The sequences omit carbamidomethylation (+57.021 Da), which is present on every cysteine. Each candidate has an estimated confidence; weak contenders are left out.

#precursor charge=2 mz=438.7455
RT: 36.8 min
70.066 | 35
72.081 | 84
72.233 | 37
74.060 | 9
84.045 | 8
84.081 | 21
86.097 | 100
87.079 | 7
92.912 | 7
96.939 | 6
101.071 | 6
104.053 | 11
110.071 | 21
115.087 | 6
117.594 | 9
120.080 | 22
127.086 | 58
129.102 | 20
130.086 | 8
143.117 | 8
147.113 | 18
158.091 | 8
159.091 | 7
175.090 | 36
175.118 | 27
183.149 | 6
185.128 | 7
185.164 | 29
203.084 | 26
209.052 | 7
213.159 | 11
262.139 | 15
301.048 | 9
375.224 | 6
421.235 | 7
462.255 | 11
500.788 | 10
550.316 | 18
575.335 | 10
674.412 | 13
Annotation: 72.081 (immonium V); 84.081 (immonium K-NH3); 86.097 (immonium L/I); 104.053 (immonium M); 129.102 (y1-H2O); 130.086 (y1-NH3); 147.113 (y1); 175.090 (a2); 185.164 (internal-VI-CO); 203.084 (b2); 213.159 (internal-VI); 262.139 (y2); 375.224 (y3); 462.255 (y4); 575.335 (y5); 674.412 (y6)
What it could be:
* AMVISIDK | 0.99
PTMs: none | Molecular formula: C38H69N9O12S | Calculated mass: 875.4786 Da | Precursor mass error: -2.5 ppm | Intensity explained: 55% | Bond coverage: 6 of 7 | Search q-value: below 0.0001 | Protein: Type I restriction enzyme endonuclease subunit (NITMOv2_1464, A0A0K2GA96) | Protein positions: 536-543 | Taxon: Nitrospira moscoviensis | Measured neutral mass: 875.476 Da | Order taken from the database: A1-M2

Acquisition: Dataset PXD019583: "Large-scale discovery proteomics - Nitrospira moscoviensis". Material from Nitrospira moscoviensis was analysed. Recorded for this sample: run type: fraction series; strain: M-1; genome: NZ_CP011801.1; material: cells; medium: NOB mineral salts medium with nitrite; setting: membrane bioreactor, steady state; extract: soluble protein fraction, high pH reversed-phase fractionated; fraction: high pH fraction 8. Enzymatic digestion was performed using trypsin. Spectra from Q Exactive.